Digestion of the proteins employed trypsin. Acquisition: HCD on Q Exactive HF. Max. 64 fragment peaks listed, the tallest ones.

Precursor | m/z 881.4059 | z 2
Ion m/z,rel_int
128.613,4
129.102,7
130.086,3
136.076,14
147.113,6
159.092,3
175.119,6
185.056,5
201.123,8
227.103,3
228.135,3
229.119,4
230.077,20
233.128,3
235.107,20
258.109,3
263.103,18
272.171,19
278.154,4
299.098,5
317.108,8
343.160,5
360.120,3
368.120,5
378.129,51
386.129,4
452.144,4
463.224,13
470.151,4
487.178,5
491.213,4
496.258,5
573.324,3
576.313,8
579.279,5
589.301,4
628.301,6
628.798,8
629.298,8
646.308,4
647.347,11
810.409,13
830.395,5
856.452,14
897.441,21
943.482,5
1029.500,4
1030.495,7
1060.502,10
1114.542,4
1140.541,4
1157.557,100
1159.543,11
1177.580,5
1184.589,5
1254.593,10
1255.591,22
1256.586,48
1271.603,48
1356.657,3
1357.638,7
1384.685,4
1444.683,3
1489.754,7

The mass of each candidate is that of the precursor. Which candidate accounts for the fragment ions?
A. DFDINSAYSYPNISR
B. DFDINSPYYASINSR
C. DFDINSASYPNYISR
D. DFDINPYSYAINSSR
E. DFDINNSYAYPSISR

D

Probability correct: 0.99
Fragment assignments:
ion	m/z
imm. Y	136.076
y1	175.119
int DI-CO	201.123
int IN	228.135
int DI	229.119
a2	235.107
b2	263.103
int DIN	343.160
b3-H2O	360.120
b3	378.129
y4	463.224
b4	491.213
y5	576.313
y10(2+)	579.279
y6	647.347
y7	810.409
y8	897.441
y9	1060.502
y10-NH3	1140.541
y10	1157.557
y11	1271.603
y12	1384.685